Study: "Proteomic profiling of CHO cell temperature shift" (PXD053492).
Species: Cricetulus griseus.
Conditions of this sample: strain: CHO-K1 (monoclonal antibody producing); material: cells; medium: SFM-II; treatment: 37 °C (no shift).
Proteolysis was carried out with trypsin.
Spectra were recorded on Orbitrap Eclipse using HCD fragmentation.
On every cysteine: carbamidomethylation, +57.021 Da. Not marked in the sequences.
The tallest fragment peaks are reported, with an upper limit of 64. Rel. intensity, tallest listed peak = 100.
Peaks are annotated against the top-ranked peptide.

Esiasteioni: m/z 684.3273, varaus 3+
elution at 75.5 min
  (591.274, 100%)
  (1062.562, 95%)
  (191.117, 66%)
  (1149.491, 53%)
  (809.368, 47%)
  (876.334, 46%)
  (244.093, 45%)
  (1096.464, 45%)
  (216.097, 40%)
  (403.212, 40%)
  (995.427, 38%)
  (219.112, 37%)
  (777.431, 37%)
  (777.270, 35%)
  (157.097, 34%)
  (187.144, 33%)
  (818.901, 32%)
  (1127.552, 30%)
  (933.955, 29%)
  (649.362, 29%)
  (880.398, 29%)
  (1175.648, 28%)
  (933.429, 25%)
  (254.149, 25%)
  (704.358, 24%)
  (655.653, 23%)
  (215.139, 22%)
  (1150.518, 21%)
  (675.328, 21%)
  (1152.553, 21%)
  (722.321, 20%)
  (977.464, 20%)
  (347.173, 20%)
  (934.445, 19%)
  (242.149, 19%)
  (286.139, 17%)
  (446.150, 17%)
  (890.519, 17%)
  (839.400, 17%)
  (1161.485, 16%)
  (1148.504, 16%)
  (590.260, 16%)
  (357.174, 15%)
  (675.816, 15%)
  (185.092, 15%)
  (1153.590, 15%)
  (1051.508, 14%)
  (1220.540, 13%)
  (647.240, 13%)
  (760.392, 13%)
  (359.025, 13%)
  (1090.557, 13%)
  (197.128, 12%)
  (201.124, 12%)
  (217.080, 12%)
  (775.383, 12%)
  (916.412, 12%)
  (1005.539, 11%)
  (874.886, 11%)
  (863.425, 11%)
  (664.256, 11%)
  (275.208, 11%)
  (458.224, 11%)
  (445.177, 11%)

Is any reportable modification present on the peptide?
The answer is no.

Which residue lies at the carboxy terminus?
K, lysine.

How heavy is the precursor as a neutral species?
2049.960 Da; that is (m/z − 1.00728) times 3.

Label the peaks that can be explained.
1062.562 y9+, 876.334 b8+, 777.431 y6+, 777.270 b7+, 157.097 a2+, 818.901 y14++, 933.955 y16++, 649.362 y5+, 1175.648 y10+, 286.139 b3+, 890.519 y7+, 1161.485 b11+, 357.174 internal-DIQ, 185.092 b2+, 760.392 y6-NH3+, 775.383 y13++, 1005.539 y8+, 275.208 y2+, 458.224 internal-DIQT

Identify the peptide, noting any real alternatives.
  SPTESCDVLGDIQTCIKK 99%